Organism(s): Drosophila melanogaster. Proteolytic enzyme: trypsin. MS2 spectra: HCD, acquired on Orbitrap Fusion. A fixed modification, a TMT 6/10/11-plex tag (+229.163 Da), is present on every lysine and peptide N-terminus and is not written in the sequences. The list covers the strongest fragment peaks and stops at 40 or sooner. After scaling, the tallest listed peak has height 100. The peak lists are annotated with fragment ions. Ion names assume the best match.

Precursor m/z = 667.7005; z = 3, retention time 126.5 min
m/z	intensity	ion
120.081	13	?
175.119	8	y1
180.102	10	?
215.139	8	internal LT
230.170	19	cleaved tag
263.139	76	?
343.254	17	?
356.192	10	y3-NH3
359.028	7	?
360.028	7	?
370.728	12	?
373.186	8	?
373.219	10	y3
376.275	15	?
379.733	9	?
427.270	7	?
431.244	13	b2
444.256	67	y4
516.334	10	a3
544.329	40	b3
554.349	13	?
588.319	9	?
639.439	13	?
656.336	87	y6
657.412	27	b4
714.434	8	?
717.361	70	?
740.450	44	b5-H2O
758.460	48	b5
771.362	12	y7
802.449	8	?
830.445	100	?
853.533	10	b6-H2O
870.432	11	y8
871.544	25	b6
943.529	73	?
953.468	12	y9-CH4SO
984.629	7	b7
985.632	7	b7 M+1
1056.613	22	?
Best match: SNLLTLLM(ox)VDPDAPTR - secure
Modifications: oxidation on M8
Elemental formula: C84[13C]4H150N21[15N]O28S
Mass error: -0.9 ppm
Share of listed intensity explained: 49%
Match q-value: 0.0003
Protein: GH14779p (Dmel\CG7054, Q9VD02)
Precursor neutral mass: 2000.080 Da